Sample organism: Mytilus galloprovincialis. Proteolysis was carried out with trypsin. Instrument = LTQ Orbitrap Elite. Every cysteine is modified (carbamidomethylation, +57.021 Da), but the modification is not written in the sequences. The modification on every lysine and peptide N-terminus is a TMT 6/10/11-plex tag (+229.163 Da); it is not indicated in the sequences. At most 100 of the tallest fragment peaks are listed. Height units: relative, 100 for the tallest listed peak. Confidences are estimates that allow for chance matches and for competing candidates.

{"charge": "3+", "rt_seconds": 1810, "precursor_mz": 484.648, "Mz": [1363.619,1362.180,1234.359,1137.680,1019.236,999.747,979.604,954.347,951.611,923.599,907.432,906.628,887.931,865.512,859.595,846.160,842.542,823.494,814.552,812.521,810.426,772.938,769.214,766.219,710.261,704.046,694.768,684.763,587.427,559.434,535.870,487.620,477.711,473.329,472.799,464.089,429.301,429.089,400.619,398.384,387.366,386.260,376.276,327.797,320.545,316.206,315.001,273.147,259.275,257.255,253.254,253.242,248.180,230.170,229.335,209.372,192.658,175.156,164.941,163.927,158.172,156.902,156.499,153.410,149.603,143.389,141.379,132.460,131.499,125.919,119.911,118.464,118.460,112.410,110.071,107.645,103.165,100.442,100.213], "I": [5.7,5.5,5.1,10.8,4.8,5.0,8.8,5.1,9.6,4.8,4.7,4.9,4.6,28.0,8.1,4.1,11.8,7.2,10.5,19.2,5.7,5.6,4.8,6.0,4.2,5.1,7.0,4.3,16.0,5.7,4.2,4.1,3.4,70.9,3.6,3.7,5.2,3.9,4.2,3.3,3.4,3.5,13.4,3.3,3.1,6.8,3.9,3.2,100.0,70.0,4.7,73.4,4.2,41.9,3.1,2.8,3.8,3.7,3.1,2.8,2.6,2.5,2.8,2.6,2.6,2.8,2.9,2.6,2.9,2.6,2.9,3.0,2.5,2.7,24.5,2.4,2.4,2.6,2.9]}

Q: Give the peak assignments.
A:
376.276: y1
473.329: y2
865.512: y6
587.427: b1
386.260: b3^2
842.542: b4
979.604: b5
559.434: a1
814.552: a4
951.611: a5
110.071: imm. H
230.170: whole tag

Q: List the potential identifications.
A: KPSAHPK, probability 0.95